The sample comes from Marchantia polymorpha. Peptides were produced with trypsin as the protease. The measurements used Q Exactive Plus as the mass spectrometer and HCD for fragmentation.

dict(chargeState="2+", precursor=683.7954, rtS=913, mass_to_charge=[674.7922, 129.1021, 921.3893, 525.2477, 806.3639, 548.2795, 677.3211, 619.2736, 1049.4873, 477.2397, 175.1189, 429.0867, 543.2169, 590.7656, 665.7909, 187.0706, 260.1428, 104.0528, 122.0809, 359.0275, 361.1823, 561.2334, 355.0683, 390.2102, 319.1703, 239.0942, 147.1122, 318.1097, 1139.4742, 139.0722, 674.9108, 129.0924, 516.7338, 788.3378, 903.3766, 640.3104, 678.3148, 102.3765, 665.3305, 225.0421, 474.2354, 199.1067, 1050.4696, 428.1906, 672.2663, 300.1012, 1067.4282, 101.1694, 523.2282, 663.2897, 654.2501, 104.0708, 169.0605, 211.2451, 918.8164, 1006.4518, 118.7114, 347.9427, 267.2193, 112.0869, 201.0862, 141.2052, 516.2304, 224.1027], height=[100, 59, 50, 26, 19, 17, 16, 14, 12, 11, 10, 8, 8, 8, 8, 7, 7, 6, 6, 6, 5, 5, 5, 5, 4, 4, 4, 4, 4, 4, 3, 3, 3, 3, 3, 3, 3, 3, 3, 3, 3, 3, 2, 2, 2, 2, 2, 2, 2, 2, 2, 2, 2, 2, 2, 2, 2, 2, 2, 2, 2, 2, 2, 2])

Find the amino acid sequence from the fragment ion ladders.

The precursor appears at m/z 683.7954 with charge 2+; its neutral mass is 1365.576 Da.

Stepping through the y ions from the C-terminus, beginning from water plus a proton (19.018):
y1 175.1189: +156.1011 = R
y3 319.1703: +144.0514 = a gap that may be G + S (this step gives no order)
y4 390.2102: +71.0399 = A
y5 477.2397: +87.0295 = S
y6 548.2795: +71.0398 = A
y7 677.3211: +129.0416 = E
y8 806.3639: +129.0428 = E
y9 921.3893: +115.0254 = D
y10 1049.4873: +128.0980 = K
Gap between the last y ion and the whole peptide (MH+): 317.10 = a gap that this step does not resolve

b ladder as read from the N-terminus, with a proton (1.007) as the base:
b 187.0706: +186.0633 = a gap that may be W, or A + D, or E + G (this step gives no order)
b 318.1097: +131.0391 = M
b 561.2334: +243.1237 = a gap that may be D + K, or R + S (this step gives no order)

The steps fix [gap 186.0633]MKDEEASA[gap 144.0514]R, where a mass stands for residues that they leave open.

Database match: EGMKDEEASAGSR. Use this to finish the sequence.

The gap of 186.0633 is EG, calculated 186.064.
The gap of 144.0514 is GS, calculated 144.053.
Calculated mass 1365.583 Da; observed 1365.576 Da.

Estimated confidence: 90%
Fragment ions:
* 104.05 = imm. M
* 112.09 = imm. R-NH3
* 169.06 = b2-H2O
* 175.12 = y1
* 187.07 = b2
* 201.09 = internal EA
* 260.14 = internal MK
* 300.10 = b3-H2O
* 318.11 = b3
* 319.17 = y3
* 390.21 = y4
* 428.19 = b4-H2O
* 477.24 = y5
* 516.73 = y10-NH3^2
* 525.25 = y10^2
* 543.22 = b5-H2O
* 548.28 = y6
* 561.23 = b5
* 590.77 = y11^2
* 619.27 = y12^2
* 672.27 = b6-H2O
* 674.79 = precursor-H2O^2
* 677.32 = y7
* 806.36 = y8
* 903.38 = y9-H2O
* 921.39 = y9
* 1049.49 = y10